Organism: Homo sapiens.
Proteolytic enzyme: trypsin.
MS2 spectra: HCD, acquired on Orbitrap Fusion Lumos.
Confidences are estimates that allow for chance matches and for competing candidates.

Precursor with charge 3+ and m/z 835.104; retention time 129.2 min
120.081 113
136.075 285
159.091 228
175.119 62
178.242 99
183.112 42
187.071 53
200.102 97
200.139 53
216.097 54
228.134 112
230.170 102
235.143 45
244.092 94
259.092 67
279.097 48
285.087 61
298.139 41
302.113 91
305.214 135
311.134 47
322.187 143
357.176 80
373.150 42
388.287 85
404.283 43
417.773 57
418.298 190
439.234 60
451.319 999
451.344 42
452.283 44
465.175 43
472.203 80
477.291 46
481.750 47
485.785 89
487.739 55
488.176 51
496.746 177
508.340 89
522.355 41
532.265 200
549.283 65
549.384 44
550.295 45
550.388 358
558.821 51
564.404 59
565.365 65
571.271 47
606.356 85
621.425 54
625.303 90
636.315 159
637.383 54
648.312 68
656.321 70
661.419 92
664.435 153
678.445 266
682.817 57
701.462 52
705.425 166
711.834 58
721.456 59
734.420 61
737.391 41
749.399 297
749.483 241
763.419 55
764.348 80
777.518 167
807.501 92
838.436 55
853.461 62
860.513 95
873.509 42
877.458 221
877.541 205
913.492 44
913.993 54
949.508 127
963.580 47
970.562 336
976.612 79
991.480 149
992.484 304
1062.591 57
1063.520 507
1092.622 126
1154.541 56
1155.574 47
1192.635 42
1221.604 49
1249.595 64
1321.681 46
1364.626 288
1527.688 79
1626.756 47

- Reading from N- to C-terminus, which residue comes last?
  Lysine, written K.

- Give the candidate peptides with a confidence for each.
  [TMTpro]-EDSLQDAWDYVQAQVK[TMTpro] - 99%

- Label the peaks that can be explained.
  451.319: y1 | 1063.520: b7 | 550.388: y2 | 992.484: b6 | 749.399: b4 | 1364.626: b9 | 136.075: imm. Y | 678.445: y3 | 749.483: y4 | 159.091: imm. W | 877.458: b5 | 877.541: y5 | 636.315: b3 | 305.214: tag ion | 228.134: int VQ | 200.102: int QA | 860.513: y5-NH3 | 244.092: int QD | 661.419: y3-NH3 | 302.113: int WD | 357.176: int LQD | 976.612: y6 | 1527.688: b10 | 549.283: b2 | 1249.595: b8 | 216.097: int QD-CO | 187.071: int DA | 200.139: int VQ-CO | 488.176: int DAWD | 1221.604: a8 | 279.097: int DY | 1626.756: b11 | 465.175: int WDY | 373.150: int DAW

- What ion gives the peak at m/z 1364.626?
  mz=1364.626; ion=b9; description=the first 9 residues (EDSLQDAWD), charge 1+

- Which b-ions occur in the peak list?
  b2, b3, b4, b5, b6, b7, b8, b9, b10 and b11.

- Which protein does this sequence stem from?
  CD82 antigen (CD82, P27701), residues 133 to 148.